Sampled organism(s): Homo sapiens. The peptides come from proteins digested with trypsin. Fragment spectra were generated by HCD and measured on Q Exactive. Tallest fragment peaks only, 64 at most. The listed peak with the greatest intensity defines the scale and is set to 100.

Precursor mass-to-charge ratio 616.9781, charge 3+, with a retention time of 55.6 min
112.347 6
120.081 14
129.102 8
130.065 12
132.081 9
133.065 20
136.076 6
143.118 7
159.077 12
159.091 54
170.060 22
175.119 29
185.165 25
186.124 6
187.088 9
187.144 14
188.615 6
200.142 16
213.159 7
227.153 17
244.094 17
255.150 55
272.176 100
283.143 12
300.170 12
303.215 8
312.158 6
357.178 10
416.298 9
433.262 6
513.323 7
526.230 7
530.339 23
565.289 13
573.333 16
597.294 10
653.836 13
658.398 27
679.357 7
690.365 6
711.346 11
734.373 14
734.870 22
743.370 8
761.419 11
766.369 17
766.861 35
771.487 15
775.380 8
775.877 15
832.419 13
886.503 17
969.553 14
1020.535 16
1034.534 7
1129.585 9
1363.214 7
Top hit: WIQDLC[Carbamidomethyl]M[Oxidation]DLQNLKR
Est. probability: 99%
Formula: C79H129N23O24S2
Theoretical neutral mass: 1847.9022 Da
Bond coverage: 11 of 13
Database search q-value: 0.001
Source protein: Adenylosuccinate lyase (ADSL, P30566)
Position in protein: 175-188
Species: Homo sapiens
Neutral mass: 1847.912 Da
Fragment ions: 159.091 -> Imm-W, 175.119 -> y1, 200.142 -> y3-NH3++, 244.094 -> QD internal, 272.176 -> a2, 300.170 -> b2, 303.215 -> y2, 357.178 -> IQD internal, 416.298 -> y3, 513.323 -> y4-NH3, 526.230 -> b4-NH3, 530.339 -> y4, 565.289 -> y9-CH4SO++, 597.294 -> y9++, 653.836 -> y10++, 658.398 -> y5, 711.346 -> y11++, 766.369 -> y12-H2O++, 766.861 -> y12-NH3++, 771.487 -> y6, 775.380 -> y12++, 886.503 -> y7, 969.553 -> y8-CH4SO, 1129.585 -> y9-CH4SO